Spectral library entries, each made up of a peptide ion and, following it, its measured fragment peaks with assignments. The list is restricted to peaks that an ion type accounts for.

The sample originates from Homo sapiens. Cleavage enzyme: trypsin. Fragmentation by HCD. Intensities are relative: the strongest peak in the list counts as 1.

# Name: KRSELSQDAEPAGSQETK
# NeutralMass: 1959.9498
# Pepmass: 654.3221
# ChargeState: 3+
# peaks
101.071=0.055 "immonium Q"
102.055=0.057 "immonium E"
129.102=0.169 "y1-18"
130.086=0.024 "y1-17"
141.102=0.060 "int(PA-28)"
147.112=0.042 "y1"
159.076=0.033 "int(DA-28)"
169.097=0.064 "int(PA)"
173.092=0.022 "int(AE-28)"
187.071=0.057 "int(DA)"
201.087=0.034 "int(AE)"
216.097=0.076 "int(SQ)"
217.081=0.033 "int(SE)"
226.118=0.028 "int(PAG)"
244.092=0.034 "int(QD)"
248.160=0.094 "y2"
331.124=0.040 "int(SQD)"
377.202=0.021 "y3"
406.224=0.030 "b7-18^2"
406.717=0.021 "b7-17^2"
409.205=0.643 "y8^2"
415.229=0.056 "b7^2"
463.738=0.047 "b8-18^2"
464.231=0.045 "b8-17^2"
472.742=0.282 "b8^2"
499.255=0.055 "b9-18^2"
499.750=0.056 "b9-17^2"
501.277=0.032 "b4"
508.261=0.162 "b9^2"
563.777=0.064 "b10-18^2"
570.251=0.065 "int(PAGSQE)"
572.782=0.360 "b10^2"
592.292=0.034 "y5"
614.361=0.061 "b5"
649.314=0.193 "y6"
683.381=0.027 "b6-18"
701.395=0.029 "b6"
720.350=0.156 "y7"
799.392=0.048 "y8-18"
817.403=1.000 "y8"
829.451=0.048 "b7"
928.435=0.055 "y9-18"
944.475=0.067 "b8"
946.444=0.075 "y9"
1015.514=0.081 "b9"
1017.481=0.054 "y10"
1116.564=0.026 "a10"
1132.505=0.028 "y11"
1144.557=0.245 "b10"
Est. probability: 0.99

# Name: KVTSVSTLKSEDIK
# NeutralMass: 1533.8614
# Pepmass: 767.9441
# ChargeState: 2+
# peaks
101.108=0.062 "a1"
129.103=1.000 "y1-18"
130.087=0.102 "y1-17"
147.114=0.237 "y1"
189.087=0.025 "int(TS)"
210.162=0.028 "b2-18"
228.172=0.140 "b2"
242.189=0.028 "y2-18"
260.198=0.584 "y2"
329.223=0.093 "b3"
332.109=0.026 "int(SED)"
375.228=0.071 "y3"
416.253=0.034 "b4"
487.328=0.097 "a5"
497.312=0.087 "b5-18"
515.323=0.175 "b5"
573.295=0.077 "y5-18"
591.301=0.187 "y5"
602.359=0.030 "b6"
638.348=0.123 "b12^2"
654.362=0.312 "y12^2"
685.881=0.032 "b13-18^2"
694.883=0.135 "b13^2"
703.893=0.124 "y13^2"
704.393=0.150 "y13^2 M+1"
719.399=0.130 "y6"
758.941=0.219 "parent-18^2"
759.445=0.301 "parent-18^2 M+1"
816.488=0.106 "b8"
832.479=0.036 "y7"
933.530=0.083 "y8"
944.587=0.069 "b9"
1020.564=0.472 "y9"
1119.624=0.072 "y10"
1160.651=0.033 "b11"
1206.667=0.165 "y11"
1275.686=0.335 "b12"
1289.695=0.029 "y12-18"
1307.712=0.460 "y12"
1388.759=0.035 "b13"
1389.760=0.064 "y13-17"
1406.786=0.102 "y13"
Est. probability: 0.99